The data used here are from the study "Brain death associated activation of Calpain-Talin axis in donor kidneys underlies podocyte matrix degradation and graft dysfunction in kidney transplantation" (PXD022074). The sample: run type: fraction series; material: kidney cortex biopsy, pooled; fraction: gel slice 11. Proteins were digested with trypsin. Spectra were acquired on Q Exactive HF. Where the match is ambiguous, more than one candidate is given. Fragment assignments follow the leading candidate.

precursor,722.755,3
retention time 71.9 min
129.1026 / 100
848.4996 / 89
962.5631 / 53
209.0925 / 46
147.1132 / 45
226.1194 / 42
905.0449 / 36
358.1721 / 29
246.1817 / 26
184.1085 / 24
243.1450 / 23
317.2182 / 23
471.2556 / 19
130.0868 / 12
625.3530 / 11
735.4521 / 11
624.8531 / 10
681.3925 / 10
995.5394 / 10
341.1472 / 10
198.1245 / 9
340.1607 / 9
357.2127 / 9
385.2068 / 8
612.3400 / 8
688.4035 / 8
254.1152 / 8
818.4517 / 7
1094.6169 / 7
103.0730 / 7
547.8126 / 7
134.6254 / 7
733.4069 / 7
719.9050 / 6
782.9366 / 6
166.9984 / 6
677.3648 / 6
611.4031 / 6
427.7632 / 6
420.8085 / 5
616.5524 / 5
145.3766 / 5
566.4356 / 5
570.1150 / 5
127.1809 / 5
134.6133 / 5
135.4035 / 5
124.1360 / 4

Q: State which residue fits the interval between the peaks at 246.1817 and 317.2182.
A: The interval measures 71.0365 and matches alanine (A), residue mass 71.0371.

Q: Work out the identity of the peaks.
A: y1+ +K = 147.11; y2+ +V = 246.18; y3+ +A = 317.22; y14++ = 735.45; y16++ +PE = 848.50; y17++ +L = 905.04; y18++ +D = 962.56; b2+ +NK = 243.15; b3+ +D = 358.17; b4+ +L = 471.26; b13++ = 733.41; b14++ +V = 782.94; b15++ +A = 818.45; y1-H2O+ = 129.10; y1-NH3+ = 130.09; b2-NH3+ = 226.12; b3-H2O+ = 340.16; b3-NH3+ = 341.15; int KDL = 357.21

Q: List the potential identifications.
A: NKDLPESALRDLIVATIAVK
Estimated confidence: confident

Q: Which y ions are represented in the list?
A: y1, y2, y3, y14, y16, y17 and y18.

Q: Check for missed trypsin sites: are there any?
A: 2 in total, after K2 and R10.

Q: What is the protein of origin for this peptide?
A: Bifunctional purine biosynthesis protein ATIC (ATIC, P31939), residues 407 to 426.

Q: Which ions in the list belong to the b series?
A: b2, b3, b4, b13, b14 and b15.